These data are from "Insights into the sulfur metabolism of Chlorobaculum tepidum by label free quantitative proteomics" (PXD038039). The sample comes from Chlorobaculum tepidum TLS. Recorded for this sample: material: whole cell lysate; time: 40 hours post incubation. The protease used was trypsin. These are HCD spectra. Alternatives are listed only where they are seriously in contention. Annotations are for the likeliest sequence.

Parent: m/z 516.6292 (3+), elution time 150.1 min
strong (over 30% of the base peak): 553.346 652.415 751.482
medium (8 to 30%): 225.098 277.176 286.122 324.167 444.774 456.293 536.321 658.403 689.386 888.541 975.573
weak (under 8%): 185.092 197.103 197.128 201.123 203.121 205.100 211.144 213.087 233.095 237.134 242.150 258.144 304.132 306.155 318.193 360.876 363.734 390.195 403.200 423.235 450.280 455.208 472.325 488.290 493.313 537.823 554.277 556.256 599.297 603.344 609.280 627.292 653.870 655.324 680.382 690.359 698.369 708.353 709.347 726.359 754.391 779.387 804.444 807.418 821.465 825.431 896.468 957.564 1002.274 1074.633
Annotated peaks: 456.293 y4, 553.346 y5 +P, 277.176 y5++, 652.415 y6 +V, 751.482 y7 +V, 888.541 y8 +H, 444.774 y8++, 975.573 y9 +S, 488.290 y9++, 1074.633 y10 +V, 537.823 y10++, 603.344 y11++ +M, 653.870 y12++ +T, 689.386 y13++ +A, 242.150 b3 +GLA, 896.468 b9, 536.321 y5-NH3, 957.564 y9-H2O, 680.382 y13-H2O++, 779.387 b8-H2O, 390.195 b8-H2O++, 197.103 SH-CO internal, 197.128 VP internal, 205.100 TM-CO internal, 211.144 PL internal, 225.098 SH internal, 233.095 TM internal, 237.134 HV internal, 286.122 ATM-H2O internal, 304.132 ATM internal, 306.155 VSH-H2O internal, 324.167 VSH internal, 403.200 ATMV internal, 423.235 VSHV internal, 455.208 MVSH internal
Top hit: GLATMVSHVVPPLAR, 99%
Molecular formula: C69H118N20O18S | Monoisotopic mass: 1546.8654 Da | Precursor mass error: +0.3 ppm | Cleavages seen: 10 of 14 | Protein: magnesium chelatase (bchH-3, H2VFJ9) | Protein positions: 624-638 | Measured neutral mass: 1546.866 Da